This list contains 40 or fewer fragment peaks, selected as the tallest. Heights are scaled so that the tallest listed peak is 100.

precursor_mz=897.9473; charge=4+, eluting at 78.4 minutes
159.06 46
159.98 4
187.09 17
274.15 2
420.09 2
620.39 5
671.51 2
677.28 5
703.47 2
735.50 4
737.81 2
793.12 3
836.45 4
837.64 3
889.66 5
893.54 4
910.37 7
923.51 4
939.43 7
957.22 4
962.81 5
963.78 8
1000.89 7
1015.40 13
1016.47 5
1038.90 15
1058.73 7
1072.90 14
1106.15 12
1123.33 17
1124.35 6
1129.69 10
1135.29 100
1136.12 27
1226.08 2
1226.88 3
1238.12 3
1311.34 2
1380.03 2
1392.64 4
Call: SVSTTNIAGHFNDESPLGLRQILSQSTDSLNMR
Match confidence: secure
Modified residues: none
Chemical formula: C150H246N46O54S
Monoisotopic mass: 3587.7638 Da
Precursor error: -1.0 ppm
Cleavages seen: 18 of 32
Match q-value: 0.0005
Organism: Mus musculus
Explained peaks:
m/z 420.09: y3
m/z 620.39: y5
m/z 735.50: y6
m/z 836.45: y7
m/z 923.51: y8
m/z 910.37: y16^2+
m/z 1015.40: y18^2+
m/z 677.28: y18^3+
m/z 1058.73: y19^2+
m/z 1123.33: y20^2+
m/z 1311.34: y23^2+
m/z 1380.03: y24^2+
m/z 939.43: y25^3+
m/z 1000.89: y27^3+
m/z 1038.90: y28^3+
m/z 1106.15: y30^3+
m/z 1135.29: y31^3+
m/z 187.09: b2
m/z 274.15: b3
m/z 703.47: b7
m/z 1226.08: b23^2+
m/z 159.06: a2
m/z 893.54: prec-H2O^4+

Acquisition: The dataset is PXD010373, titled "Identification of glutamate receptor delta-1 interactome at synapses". Source species: Mus musculus. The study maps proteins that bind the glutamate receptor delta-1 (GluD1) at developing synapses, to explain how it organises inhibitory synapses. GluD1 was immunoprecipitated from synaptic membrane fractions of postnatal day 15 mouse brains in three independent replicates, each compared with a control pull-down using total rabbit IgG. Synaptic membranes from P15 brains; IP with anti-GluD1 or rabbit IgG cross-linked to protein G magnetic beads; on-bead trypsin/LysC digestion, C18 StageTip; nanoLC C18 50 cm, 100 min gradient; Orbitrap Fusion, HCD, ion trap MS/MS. Sample details: strain: Swiss; material: brain synaptic membrane fraction; time: postnatal day 15; extract: immunoprecipitation, on-bead tryptic digest. Proteins were cut into peptides with trypsin. The peptide ions were fragmented by HCD; the mass spectrometer was Orbitrap Fusion Lumos. The fragment scans are low resolution (about ±0.5 m/z).